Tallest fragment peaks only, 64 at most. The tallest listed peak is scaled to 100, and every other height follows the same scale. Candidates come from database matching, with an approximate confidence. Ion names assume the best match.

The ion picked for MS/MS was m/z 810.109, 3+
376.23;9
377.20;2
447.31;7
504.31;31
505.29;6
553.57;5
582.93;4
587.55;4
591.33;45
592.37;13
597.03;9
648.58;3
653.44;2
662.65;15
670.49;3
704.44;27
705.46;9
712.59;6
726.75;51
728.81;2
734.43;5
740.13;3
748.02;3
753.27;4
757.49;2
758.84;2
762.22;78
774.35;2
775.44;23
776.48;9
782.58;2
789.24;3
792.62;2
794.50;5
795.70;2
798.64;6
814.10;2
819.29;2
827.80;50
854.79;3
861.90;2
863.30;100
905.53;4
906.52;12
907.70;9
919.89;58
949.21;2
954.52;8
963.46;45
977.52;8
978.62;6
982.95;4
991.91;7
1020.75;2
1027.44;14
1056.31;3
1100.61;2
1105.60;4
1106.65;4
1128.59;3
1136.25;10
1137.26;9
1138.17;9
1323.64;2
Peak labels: 376.23 y1+, 447.31 y2+, 504.31 y3+, 591.33 y4+, 704.44 y5+, 775.44 y6+, 906.52 y7+, 977.52 y8+, 587.55 b1+, 734.43 b2+, 597.03 b6++, 726.75 b8++, 762.22 b9++, 827.80 b10++, 863.30 b11++, 919.89 b12++, 963.46 b13++, 1027.44 b15++, 757.49 y6-H2O+, 662.65 y11++ or b7++, 377.20 y1+ isotope, 505.29 y3+ isotope, 592.37 y4+ isotope, 705.46 y5+ isotope, 776.48 y6+ isotope, 978.62 y8+ isotope
Best hit: (tmt)-K(tmt)FPC(cam)NSMQAMALSGAK(tmt)
Posterior probability: 0.99
Other candidates: none
Species: Saccharomyces cerevisiae; Precursor neutral mass: 2427.305 Da

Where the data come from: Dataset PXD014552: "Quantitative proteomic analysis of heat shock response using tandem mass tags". The sample originates from Saccharomyces cerevisiae. Sample details: run type: fraction series; method: TMT 2-plex, multinotch SPS-MS3, Orbitrap Fusion; fraction: super-fraction 7. MS2 resolution: low (0.5 m/z tolerance).